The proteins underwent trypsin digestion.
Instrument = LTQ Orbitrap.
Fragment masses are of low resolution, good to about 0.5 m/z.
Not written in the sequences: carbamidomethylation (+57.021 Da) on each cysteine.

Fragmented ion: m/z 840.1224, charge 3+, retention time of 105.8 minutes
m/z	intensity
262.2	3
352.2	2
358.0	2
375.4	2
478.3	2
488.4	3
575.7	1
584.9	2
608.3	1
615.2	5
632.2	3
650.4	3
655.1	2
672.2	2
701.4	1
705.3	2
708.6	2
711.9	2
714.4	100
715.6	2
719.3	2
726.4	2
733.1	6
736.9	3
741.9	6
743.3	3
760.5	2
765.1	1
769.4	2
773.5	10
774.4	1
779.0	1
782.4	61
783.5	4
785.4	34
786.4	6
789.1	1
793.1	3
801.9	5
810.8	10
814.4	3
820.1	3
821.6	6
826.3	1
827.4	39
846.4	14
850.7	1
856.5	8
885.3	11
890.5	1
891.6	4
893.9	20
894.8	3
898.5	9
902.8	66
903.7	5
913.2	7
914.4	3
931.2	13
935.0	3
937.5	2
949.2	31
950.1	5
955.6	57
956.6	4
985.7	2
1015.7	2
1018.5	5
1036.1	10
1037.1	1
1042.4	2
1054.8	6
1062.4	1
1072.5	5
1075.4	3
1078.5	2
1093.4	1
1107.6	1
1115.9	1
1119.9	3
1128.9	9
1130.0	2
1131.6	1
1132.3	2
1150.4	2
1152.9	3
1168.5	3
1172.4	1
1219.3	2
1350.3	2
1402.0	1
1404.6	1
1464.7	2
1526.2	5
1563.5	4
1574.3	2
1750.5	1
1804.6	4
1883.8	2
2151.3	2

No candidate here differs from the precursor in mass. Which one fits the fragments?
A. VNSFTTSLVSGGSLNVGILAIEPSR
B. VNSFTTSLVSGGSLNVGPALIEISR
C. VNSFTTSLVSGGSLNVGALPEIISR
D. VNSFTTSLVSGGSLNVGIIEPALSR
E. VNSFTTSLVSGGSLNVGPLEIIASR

C fits best.

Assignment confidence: 0.99
Fragment matches:
262.2 y2
375.4 y3
488.4 y4
584.9 y11^2+
650.4 b6
714.4 y6
741.9 y15^2+
773.5 b16-18^2+
782.4 b16^2+
785.4 y16^2+
801.9 b17-18^2+
810.8 b17^2+
827.4 y7
846.4 b18^2+
891.6 y18^2+
893.9 b19-18^2+
898.5 y8
902.8 b19^2+
935.0 y19^2+
949.2 b9
950.1 b9 iso1
955.6 y9
956.6 y9 iso1
985.7 y20^2+
1018.5 b10-18
1036.1 y21^2+
1054.8 y10
1072.5 b22^2+
1075.4 b11-18
1128.9 b23^2+
1168.5 y11
1464.7 b15